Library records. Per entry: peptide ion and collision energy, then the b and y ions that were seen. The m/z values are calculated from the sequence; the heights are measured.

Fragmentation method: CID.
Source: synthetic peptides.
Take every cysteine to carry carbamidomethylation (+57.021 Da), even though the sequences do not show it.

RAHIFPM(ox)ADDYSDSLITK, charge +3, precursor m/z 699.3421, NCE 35
1. 228.15;1% [b2]
2. 239.65;1% [b4^2]
3. 248.16;2% [y2]
4. 281.18;1% [y5^2]
5. 313.18;2% [b5^2]
6. 361.24;4% [y3]
7. 365.20;4% [b3]
8. 382.21;1% [y7^2]
9. 435.23;14% [b7^2]
10. 463.75;1% [y8^2]
11. 470.74;6% [b8^2]
12. 474.33;2% [y4]
13. 478.29;15% [b4]
14. 521.26;1% [y9^2]
15. 528.26;12% [b9^2]
16. 561.36;6% [y5]
17. 585.77;14% [b10^2]
18. 614.29;1% [y11^2]
19. 625.36;67% [b5]
20. 667.30;16% [b11^2]
21. 676.39;7% [y6]
22. 687.81;3% [y12^2]
23. 710.82;2% [b12^2]
24. 722.41;1% [b6]
25. 736.33;100% [y13^2]
26. 763.42;16% [y7]
27. 768.33;2% [b13^2]
28. 809.87;15% [y14^2]
29. 811.85;3% [b14^2]
30. 866.41;3% [y15^2]
31. 868.39;4% [b15^2]
32. 869.45;3% [b7]
33. 924.93;9% [b16^2]
34. 926.48;12% [y8]
35. 940.48;2% [b8]
36. 970.46;1% [y17^2]
37. 975.46;2% [b17^2]
38. 1041.51;8% [y9]
39. 1055.51;1% [b9]
40. 1156.54;7% [y10]
41. 1170.54;1% [b10]
42. 1227.57;6% [y11]
43. 1374.61;1% [y12]
44. 1471.66;2% [y13]
45. 1618.73;1% [y14]

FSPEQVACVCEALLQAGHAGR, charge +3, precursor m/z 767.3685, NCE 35
1. 220.62;1% [y4^2]
2. 232.14;1% [y2]
3. 235.11;1% [b2]
4. 303.18;1% [y3]
5. 332.16;1% [b3]
6. 348.68;1% [y7^2]
7. 405.22;1% [y8^2]
8. 440.24;2% [y4]
9. 461.20;3% [b4]
10. 497.26;6% [y5]
11. 497.28;6% [y10^2]
12. 561.80;1% [y11^2]
13. 568.30;5% [y6]
14. 589.26;5% [b5]
15. 641.82;5% [y12^2]
16. 688.33;15% [b6]
17. 691.35;13% [y13^2]
18. 696.35;5% [y7]
19. 759.37;4% [b7]
20. 771.37;5% [y14^2]
21. 806.89;100% [y15^2]
22. 809.44;4% [y8]
23. 856.42;51% [y16^2]
24. 919.40;2% [b8]
25. 920.45;43% [y17^2]
26. 922.52;2% [y9]
27. 984.97;11% [y18^2]
28. 993.56;2% [y10]
29. 999.46;1% [b18^2]
30. 1018.47;1% [b9]
31. 1033.50;66% [y19^2]
32. 1063.49;1% [b20^2]
33. 1077.02;2% [y20^2]
34. 1122.60;1% [y11]
35. 1178.50;1% [b10]
36. 1282.63;1% [y12]
37. 1307.54;1% [b11]
38. 1378.58;1% [b12]
39. 1381.70;1% [y13]
40. 1491.66;1% [b13]
41. 1541.73;1% [y14]

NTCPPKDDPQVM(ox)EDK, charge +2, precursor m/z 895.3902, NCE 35
1. 262.14;1% [y2]
2. 376.13;7% [b3]
3. 391.18;2% [y3]
4. 407.18;1% [b7^2]
5. 473.18;1% [b4]
6. 489.22;1% [y8^2]
7. 513.22;1% [b9^2]
8. 538.22;8% [y4]
9. 546.73;1% [y9^2]
10. 570.23;1% [b5]
11. 610.78;1% [y10^2]
12. 637.29;5% [y5]
13. 659.30;3% [y11^2]
14. 700.30;1% [b12^2]
15. 707.83;48% [y12^2]
16. 764.82;2% [b13^2]
17. 787.84;19% [y13^2]
18. 813.36;10% [b7]
19. 822.34;5% [b14^2]
20. 838.37;5% [y14^2]
21. 862.40;100% [y7]
22. 928.38;89% [b8]
23. 977.42;11% [y8]
24. 1025.44;1% [b9]
25. 1092.45;7% [y9]
26. 1153.49;5% [b10]
27. 1220.55;3% [y10]
28. 1252.56;9% [b11]
29. 1317.60;7% [y11]
30. 1399.60;2% [b12]
31. 1414.65;26% [y12]
32. 1528.64;4% [b13]
33. 1574.68;1% [y13]
34. 1643.67;1% [b14]

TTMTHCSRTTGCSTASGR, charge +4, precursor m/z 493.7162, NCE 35
1. 160.09;1% [y3^2]
2. 175.12;10% [y1]
3. 195.61;6% [y4^2]
4. 203.10;11% [b2]
5. 232.14;11% [y2]
6. 246.13;10% [y5^2]
7. 289.65;9% [y6^2]
8. 319.17;63% [y3]
9. 334.14;8% [b3]
10. 366.64;4% [b6^2]
11. 369.66;4% [y7^2]
12. 390.21;100% [y4]
13. 393.17;4% [b10^3]
14. 398.17;4% [y8^2]
15. 414.19;14% [y12^3]
16. 435.19;9% [b4]
17. 448.70;8% [y9^2]
18. 465.53;32% [b12^3]
19. 491.26;1% [y5]
20. 499.22;1% [y10^2]
21. 513.22;31% [y14^3]
22. 528.22;17% [b14^3]
23. 538.73;4% [b9^2]
24. 546.91;12% [y15^3]
25. 572.25;4% [b5]
26. 577.27;24% [y11^2]
27. 578.29;26% [y6]
28. 580.91;16% [b16^3]
29. 589.26;9% [b10^2]
30. 590.59;88% [y16^3]
31. 599.92;6% [b17^3]
32. 620.79;22% [y12^2]
33. 624.27;16% [y17^3]
34. 697.78;44% [b12^2]
35. 700.80;5% [y13^2]
36. 732.28;32% [b6]
37. 738.32;1% [y7]
38. 741.30;27% [b13^2]
39. 769.33;2% [y14^2]
40. 791.82;19% [b14^2]
41. 795.34;1% [y8]
42. 819.31;1% [b7]
43. 819.86;1% [y15^2]
44. 827.34;5% [b15^2]
45. 870.86;1% [b16^2]
46. 885.38;1% [y16^2]
47. 896.39;1% [y9]
48. 899.37;1% [b17^2]

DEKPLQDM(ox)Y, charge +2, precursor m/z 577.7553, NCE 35
1. 182.08;8% [y1]
2. 245.08;11% [b2]
3. 292.16;1% [b5^2]
4. 329.12;8% [y2]
5. 356.19;1% [b6^2]
6. 373.17;16% [b3]
7. 413.70;2% [b7^2]
8. 444.14;28% [y3]
9. 455.72;4% [y7^2]
10. 470.22;1% [b4]
11. 487.22;27% [b8^2]
12. 520.24;2% [y8^2]
13. 572.20;1% [y4]
14. 583.31;3% [b5]
15. 685.29;1% [y5]
16. 711.37;30% [b6]
17. 782.34;100% [y6]
18. 826.39;9% [b7]
19. 910.43;26% [y7]
20. 973.43;18% [b8]

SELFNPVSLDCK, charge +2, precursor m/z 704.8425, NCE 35
1. 217.08;8% [b2]
2. 307.14;12% [y2]
3. 330.17;21% [b3]
4. 361.18;1% [y6^2]
5. 409.71;1% [y7^2]
6. 422.17;16% [y3]
7. 466.73;2% [y8^2]
8. 477.23;12% [b4]
9. 535.25;10% [y4]
10. 540.26;2% [y9^2]
11. 591.28;18% [b5]
12. 596.81;33% [y10^2]
13. 622.29;38% [y5]
14. 661.33;2% [y11^2]
15. 688.33;3% [b6]
16. 721.35;4% [y6]
17. 787.40;10% [b7]
18. 818.41;100% [y7]
19. 874.43;4% [b8]
20. 932.45;62% [y8]
21. 987.51;6% [b9]
22. 1079.52;29% [y9]
23. 1102.54;7% [b10]
24. 1192.60;8% [y10]
25. 1262.57;2% [b11]
26. 1321.65;1% [y11]

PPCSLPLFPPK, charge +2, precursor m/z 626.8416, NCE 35
1. 195.11;2% [b2]
2. 244.17;15% [y2]
3. 301.19;1% [y5^2]
4. 341.22;87% [y3]
5. 349.72;1% [y6^2]
6. 355.14;10% [b3]
7. 406.26;1% [y7^2]
8. 442.18;3% [b4]
9. 488.29;8% [y4]
10. 529.79;7% [y9^2]
11. 555.26;12% [b5]
12. 578.32;85% [y10^2]
13. 601.37;1% [y5]
14. 652.31;1% [b6]
15. 698.42;18% [y6]
16. 765.40;16% [b7]
17. 811.51;5% [y7]
18. 898.54;12% [y8]
19. 912.46;100% [b8]
20. 1009.52;4% [b9]
21. 1058.57;10% [y9]
22. 1106.57;1% [b10]
23. 1155.62;6% [y10]

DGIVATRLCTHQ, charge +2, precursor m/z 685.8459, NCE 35
1. 284.14;7% [y2]
2. 286.14;10% [b3]
3. 357.20;1% [b7^2]
4. 385.18;11% [y3]
5. 385.21;11% [b4]
6. 413.74;1% [b8^2]
7. 456.25;4% [b5]
8. 458.23;1% [y7^2]
9. 493.75;5% [y8^2]
10. 493.76;5% [b9^2]
11. 543.28;19% [y9^2]
12. 544.28;6% [b10^2]
13. 545.21;9% [y4]
14. 557.29;1% [b6]
15. 599.82;5% [y10^2]
16. 612.81;47% [b11^2]
17. 628.33;100% [y11^2]
18. 658.30;7% [y5]
19. 713.39;9% [b7]
20. 814.40;8% [y6]
21. 826.48;14% [b8]
22. 915.45;16% [y7]
23. 986.48;46% [y8]
24. 986.51;46% [b9]
25. 1085.55;13% [y9]
26. 1087.56;26% [b10]
27. 1224.62;15% [b11]